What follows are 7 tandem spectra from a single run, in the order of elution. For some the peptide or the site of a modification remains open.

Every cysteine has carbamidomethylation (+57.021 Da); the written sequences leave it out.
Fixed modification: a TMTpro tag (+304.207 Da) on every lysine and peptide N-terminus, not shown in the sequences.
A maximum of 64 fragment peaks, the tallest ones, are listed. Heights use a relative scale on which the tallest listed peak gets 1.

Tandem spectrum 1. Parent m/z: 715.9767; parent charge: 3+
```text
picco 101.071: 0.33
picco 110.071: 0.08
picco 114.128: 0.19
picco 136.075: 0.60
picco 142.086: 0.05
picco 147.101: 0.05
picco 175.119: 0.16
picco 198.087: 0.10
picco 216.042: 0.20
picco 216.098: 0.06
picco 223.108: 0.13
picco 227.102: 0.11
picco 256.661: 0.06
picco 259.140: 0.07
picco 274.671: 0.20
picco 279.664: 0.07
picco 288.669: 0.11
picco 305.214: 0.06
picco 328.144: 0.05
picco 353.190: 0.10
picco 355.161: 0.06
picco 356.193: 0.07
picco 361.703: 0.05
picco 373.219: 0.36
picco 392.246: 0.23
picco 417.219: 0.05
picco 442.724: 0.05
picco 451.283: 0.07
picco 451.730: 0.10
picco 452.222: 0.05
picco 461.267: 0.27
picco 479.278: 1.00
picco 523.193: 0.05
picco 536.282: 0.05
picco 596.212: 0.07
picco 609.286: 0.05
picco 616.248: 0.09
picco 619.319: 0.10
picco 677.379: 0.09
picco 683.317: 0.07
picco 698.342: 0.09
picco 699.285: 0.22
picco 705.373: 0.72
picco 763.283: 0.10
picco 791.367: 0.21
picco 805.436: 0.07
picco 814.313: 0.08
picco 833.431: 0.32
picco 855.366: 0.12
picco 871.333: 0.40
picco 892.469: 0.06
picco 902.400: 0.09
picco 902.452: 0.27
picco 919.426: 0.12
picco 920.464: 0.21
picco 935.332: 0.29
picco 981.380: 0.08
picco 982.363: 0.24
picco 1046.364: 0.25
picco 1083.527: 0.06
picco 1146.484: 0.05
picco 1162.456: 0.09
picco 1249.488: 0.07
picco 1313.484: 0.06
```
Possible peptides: {"SSPEQSYQGDM[Oxidation]Y[Phospho]PTR": "very strong, 99%"}
Fragment matches:
101.07 imm. Q
136.08 imm. Y
175.12 y(1)
198.09 internal-QS-H2O
216.04 imm. Y(ph)
216.10 internal-QS
227.10 internal-PE
259.14 y(2)-NH3
305.21 tag ion
355.16 internal-PEQ
356.19 y(3)-NH3
373.22 y(3)
392.25 b(1)
451.28 a(2)
461.27 b(2)-H2O
479.28 b(2)
523.19 y(8)-H2O++
616.25 y(4)
677.38 a(4)
683.32 p-H3PO4+++
699.29 y(5)-CH4SO
705.37 b(4)
763.28 y(5)
805.44 a(5)
814.31 y(6)-CH4SO
833.43 b(5)
871.33 y(7)-CH4SO
892.47 a(6)
902.45 b(6)-H2O
920.46 b(6)
935.33 y(7)
1046.36 y(8)-NH3
1083.53 b(7)
1162.46 y(9)-CH4SO
1249.49 y(10)-CH4SO
1313.48 y(10)

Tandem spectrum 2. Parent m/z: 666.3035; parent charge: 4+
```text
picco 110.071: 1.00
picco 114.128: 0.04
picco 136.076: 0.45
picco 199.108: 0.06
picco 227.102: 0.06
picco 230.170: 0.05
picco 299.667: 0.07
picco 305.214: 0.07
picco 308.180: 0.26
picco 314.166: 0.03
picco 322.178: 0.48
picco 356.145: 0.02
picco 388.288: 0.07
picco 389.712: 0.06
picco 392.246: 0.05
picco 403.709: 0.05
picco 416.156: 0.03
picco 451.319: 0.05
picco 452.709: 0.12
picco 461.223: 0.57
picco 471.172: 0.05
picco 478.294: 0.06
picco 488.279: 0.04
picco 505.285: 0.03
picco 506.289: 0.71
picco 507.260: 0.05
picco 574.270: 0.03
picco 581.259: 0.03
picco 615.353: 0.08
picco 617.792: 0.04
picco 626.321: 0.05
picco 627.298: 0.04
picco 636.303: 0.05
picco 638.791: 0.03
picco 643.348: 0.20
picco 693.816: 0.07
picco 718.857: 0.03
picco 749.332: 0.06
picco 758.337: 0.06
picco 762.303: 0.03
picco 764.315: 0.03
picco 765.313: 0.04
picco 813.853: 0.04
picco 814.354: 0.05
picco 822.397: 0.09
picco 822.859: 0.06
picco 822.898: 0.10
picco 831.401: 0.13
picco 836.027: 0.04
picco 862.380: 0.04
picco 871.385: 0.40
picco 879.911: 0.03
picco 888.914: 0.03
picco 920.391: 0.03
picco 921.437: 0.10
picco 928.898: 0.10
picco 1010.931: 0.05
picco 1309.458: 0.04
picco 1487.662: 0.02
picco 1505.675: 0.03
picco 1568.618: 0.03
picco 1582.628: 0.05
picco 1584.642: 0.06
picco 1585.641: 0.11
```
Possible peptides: {"SNHYDPEEDEEYY[Phospho]RK": "weak, 60%", "SNHYDPEEDEEY[Phospho]YRK": "very weak, 35%"}
Too few site-determining ions to place the modification firmly.
Fragment matches for the first candidate:
110.07 imm. H
136.08 imm. Y
199.11 internal-PE-CO
227.10 internal-PE
305.21 tag ion
322.18 b(3)++
356.15 internal-PEE
392.25 b(1)
403.71 b(4)++
416.16 internal-HYD
451.32 y(1)
452.71 b(5)-NH3++
461.22 b(5)++
471.17 internal-DPEE
478.29 a(2)
488.28 b(2)-H2O
506.29 b(2)
507.26 y(4)++
574.27 b(7)++
581.26 y(10)+++
615.35 a(3)
626.32 b(3)-NH3
627.30 y(6)-H2O++
636.30 y(6)++
638.79 b(8)++
643.35 b(3)
693.82 y(7)++
749.33 y(8)-H2O++
758.34 y(8)++
813.85 y(9)-H2O++
814.35 y(9)-H2O++ M+1
822.86 y(9)++
862.38 y(10)-H2O++
871.39 y(10)++
920.39 y(11)-NH3++
921.44 b(5)
928.90 y(11)++

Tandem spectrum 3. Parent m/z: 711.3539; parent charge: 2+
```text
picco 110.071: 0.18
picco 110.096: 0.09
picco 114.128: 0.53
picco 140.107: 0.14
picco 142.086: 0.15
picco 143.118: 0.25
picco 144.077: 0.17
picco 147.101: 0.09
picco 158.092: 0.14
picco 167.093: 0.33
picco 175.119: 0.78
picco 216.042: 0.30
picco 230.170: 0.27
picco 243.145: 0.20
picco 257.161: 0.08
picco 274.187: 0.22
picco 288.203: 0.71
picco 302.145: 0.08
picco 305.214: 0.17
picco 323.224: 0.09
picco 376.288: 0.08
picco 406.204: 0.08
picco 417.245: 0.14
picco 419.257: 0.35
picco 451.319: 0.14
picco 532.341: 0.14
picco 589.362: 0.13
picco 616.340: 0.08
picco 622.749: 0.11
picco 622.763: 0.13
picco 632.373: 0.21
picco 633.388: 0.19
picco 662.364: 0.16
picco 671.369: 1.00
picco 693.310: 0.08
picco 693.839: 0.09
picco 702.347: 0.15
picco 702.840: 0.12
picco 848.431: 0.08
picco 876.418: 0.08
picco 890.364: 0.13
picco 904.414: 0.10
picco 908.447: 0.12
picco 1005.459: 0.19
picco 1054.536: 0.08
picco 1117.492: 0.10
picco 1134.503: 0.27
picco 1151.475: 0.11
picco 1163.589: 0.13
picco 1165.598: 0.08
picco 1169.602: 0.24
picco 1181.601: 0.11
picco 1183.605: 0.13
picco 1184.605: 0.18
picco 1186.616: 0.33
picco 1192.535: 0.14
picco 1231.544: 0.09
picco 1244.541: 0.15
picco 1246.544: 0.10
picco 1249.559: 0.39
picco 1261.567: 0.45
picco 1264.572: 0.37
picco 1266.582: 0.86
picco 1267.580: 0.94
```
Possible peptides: {"NITY[Phospho]EELR": "very strong, 99%"}
Fragment matches:
158.09 y(1)-NH3
175.12 y(1)
216.04 imm. Y(ph)
288.20 y(2)
305.21 tag ion
417.25 y(3)
419.26 b(1)
532.34 b(2)
633.39 b(3)
662.36 p-H3PO4++
702.35 p-H2O++
702.84 p-NH3++
876.42 b(4)
890.36 y(6)
1005.46 b(5)
1134.50 b(6)

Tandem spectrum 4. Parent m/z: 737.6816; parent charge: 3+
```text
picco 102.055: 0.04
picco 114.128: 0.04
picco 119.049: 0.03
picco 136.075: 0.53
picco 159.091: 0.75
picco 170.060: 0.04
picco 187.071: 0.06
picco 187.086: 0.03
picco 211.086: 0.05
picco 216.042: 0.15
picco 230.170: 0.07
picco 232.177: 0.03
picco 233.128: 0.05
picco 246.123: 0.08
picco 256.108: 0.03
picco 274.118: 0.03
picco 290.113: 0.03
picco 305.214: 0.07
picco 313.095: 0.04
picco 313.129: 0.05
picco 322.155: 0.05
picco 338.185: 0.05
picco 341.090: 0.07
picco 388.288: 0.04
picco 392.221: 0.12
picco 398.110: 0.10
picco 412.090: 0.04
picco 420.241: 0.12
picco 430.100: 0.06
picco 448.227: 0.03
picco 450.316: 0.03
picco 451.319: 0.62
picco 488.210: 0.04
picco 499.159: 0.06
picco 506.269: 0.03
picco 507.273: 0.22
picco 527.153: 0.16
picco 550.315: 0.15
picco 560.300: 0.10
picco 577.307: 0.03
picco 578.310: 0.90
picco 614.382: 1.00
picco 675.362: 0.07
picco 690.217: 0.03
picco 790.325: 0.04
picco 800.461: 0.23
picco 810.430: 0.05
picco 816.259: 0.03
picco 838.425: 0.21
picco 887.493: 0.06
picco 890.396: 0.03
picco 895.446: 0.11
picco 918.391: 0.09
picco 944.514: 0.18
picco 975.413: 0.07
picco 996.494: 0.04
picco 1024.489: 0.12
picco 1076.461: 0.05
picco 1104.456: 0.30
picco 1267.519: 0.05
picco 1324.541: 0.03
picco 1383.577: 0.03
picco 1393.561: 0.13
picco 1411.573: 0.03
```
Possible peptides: {"DSAPYGEY[Phospho]GSWYK": "moderate, 75%", "DSAPY[Phospho]GEYGSWYK": "very weak, 25%"}
Too few site-determining ions to place the modification firmly.
Fragment matches for the first candidate:
102.06 imm. E
136.08 imm. Y
159.09 imm. W
187.07 internal-GE
216.04 imm. Y(ph)
246.12 internal-SW-CO
256.11 internal-SW-H2O
274.12 internal-SW
305.21 tag ion
392.22 y(3)-NH3++
412.09 internal-GEY[Phospho]-H2O
420.24 b(1)
430.10 internal-GEY[Phospho]
451.32 y(1)
507.27 b(2)
550.32 a(3)
560.30 b(3)-H2O
578.31 b(3)
614.38 y(2)
675.36 b(4)
690.22 internal-PYGEY[Phospho]
800.46 y(3)
810.43 a(5)
838.43 b(5)
887.49 y(4)
895.45 b(6)
944.51 y(5)
996.49 a(7)
1024.49 b(7)
1267.52 b(8)
1324.54 b(9)
1383.58 a(10)
1393.56 b(10)-H2O
1411.57 b(10)

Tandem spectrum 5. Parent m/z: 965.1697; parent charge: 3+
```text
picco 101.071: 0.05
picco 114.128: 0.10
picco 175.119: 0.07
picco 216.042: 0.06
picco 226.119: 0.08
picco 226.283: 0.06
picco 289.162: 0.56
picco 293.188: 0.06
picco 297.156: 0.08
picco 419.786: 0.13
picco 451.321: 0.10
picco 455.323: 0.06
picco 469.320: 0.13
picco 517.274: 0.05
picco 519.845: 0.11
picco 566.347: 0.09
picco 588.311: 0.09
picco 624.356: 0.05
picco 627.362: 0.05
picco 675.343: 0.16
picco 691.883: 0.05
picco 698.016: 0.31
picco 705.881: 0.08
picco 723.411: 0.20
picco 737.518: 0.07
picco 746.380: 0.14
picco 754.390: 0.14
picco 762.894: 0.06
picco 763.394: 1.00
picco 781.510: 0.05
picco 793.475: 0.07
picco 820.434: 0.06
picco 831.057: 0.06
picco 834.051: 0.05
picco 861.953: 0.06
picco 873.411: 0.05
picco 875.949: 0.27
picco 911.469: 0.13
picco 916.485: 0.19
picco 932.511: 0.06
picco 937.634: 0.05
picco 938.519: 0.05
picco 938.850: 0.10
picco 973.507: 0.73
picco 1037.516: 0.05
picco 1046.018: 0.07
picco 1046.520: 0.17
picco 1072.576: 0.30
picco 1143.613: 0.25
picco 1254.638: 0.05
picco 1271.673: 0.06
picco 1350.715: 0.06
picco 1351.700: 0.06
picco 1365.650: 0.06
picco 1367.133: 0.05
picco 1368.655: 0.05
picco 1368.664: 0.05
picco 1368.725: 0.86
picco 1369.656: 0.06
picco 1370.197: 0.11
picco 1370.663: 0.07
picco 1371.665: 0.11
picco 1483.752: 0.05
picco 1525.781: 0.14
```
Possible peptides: {"KTVTY[Phospho]EDPQAVGGLASALDNR": "very strong, 99%"}
Fragment matches:
101.07 imm. Q
175.12 y(1)
216.04 imm. Y(ph)
226.12 internal-PQ
289.16 y(2)
297.16 internal-PQA
419.79 b(2)++
469.32 b(3)++
517.27 y(4)
519.85 b(4)++
588.31 y(5)
675.34 y(6)
705.88 b(6)++
737.52 b(1)
746.38 y(7)
754.39 b(7)-H2O++
763.39 b(7)++
875.95 b(9)++
911.47 b(10)++
916.49 y(9)
932.51 p-H3PO4+++
937.63 b(3)
973.51 y(10)
1072.58 y(11)
1143.61 y(12)
1254.64 y(13)-NH3
1271.67 y(13)
1350.72 y(14)-H2O
1351.70 y(14)-NH3
1368.73 y(14)
1483.75 y(15)
1525.78 b(7)

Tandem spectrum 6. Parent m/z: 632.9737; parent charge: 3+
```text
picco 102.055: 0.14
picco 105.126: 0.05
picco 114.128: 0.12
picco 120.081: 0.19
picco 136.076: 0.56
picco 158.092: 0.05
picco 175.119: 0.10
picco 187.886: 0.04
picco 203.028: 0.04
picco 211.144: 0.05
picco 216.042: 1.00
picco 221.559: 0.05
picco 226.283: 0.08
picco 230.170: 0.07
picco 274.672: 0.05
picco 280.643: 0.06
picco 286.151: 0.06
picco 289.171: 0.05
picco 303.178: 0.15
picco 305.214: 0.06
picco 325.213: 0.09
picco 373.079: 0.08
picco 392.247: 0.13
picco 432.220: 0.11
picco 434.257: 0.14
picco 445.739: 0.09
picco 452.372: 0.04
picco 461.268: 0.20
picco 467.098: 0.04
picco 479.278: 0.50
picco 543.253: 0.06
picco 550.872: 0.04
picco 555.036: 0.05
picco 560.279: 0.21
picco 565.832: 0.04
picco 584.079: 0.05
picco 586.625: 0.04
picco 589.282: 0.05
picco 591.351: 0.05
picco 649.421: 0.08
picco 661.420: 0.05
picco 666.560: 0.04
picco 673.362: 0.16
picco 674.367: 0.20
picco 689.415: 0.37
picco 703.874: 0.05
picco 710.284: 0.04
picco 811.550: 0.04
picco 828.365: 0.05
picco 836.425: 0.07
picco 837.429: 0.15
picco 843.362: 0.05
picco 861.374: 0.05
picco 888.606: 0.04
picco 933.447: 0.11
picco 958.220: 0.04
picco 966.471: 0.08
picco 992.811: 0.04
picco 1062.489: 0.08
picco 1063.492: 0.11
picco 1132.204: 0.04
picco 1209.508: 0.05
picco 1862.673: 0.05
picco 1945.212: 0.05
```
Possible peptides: {"SSPLY[Phospho]EYIQEQR": "strong, 95%"}
Fragment matches:
102.06 imm. E
136.08 imm. Y
158.09 y(1)-NH3
175.12 y(1)
216.04 imm. Y(ph)
280.64 y(4)++
286.15 y(2)-NH3
303.18 y(2)
305.21 tag ion
392.25 b(1)
432.22 y(3)
461.27 b(2)-H2O
479.28 b(2)
543.25 y(4)-NH3
560.28 y(4)
661.42 a(4)
673.36 y(5)
689.42 b(4)
836.43 y(6)

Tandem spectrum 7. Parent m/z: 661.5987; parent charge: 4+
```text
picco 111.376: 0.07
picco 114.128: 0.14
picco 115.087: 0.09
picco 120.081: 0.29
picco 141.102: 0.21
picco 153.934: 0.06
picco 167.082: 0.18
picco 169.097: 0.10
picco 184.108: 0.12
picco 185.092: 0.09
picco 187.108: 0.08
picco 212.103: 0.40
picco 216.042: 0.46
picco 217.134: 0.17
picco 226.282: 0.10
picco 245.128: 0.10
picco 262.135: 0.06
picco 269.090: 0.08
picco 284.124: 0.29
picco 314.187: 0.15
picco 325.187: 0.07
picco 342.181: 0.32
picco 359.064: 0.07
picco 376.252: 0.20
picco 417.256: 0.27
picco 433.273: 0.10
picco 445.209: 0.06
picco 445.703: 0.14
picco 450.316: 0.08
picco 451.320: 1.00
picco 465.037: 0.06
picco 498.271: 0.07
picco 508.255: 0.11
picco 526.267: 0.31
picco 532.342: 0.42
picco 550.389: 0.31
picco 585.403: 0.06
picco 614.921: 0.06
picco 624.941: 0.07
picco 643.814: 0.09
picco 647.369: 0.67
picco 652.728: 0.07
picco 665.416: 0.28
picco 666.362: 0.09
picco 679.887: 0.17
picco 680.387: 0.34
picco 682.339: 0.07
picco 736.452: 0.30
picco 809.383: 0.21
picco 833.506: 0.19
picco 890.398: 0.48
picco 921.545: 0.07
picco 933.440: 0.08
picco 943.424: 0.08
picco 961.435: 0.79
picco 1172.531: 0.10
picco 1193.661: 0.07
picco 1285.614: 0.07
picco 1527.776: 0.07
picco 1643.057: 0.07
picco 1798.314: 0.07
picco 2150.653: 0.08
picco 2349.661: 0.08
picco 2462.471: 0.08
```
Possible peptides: {"AGVDY[Phospho]APNLPPFPSPADVK": "very strong, 99%"}
Fragment matches:
120.08 imm. F
141.10 internal-AP-CO
167.08 internal-PS-H2O
169.10 internal-AP
184.11 internal-PN-CO
185.09 internal-PS
212.10 internal-PN
216.04 imm. Y(ph)
217.13 internal-PF-CO
245.13 internal-PF
284.12 internal-PAD
325.19 internal-PNL
342.18 internal-PPF
359.06 internal-DY[Phospho]
376.25 b(1)
417.26 y(5)++
433.27 b(2)
451.32 y(1)
526.27 internal-PPFPS
532.34 b(3)
550.39 y(2)
647.37 b(4)
665.42 y(3)
666.36 internal-PNLPPF
679.89 y(10)++
736.45 y(4)
833.51 y(5)
890.40 b(5)
933.44 a(6)
943.42 b(6)-H2O
961.44 b(6)
1172.53 b(8)
1285.61 b(9)

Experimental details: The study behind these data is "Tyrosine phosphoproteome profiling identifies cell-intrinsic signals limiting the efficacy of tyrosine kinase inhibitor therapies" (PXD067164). The material is from Homo sapiens. Recorded for this sample: material: cultured cancer cells; medium: RPMI-1640 with 10% FBS; extract: phosphotyrosine peptide immunoprecipitation then Fe-NTA enrichment. The protein sample was treated with trypsin for digestion. How were the spectra acquired? On Orbitrap Exploris 480, using HCD.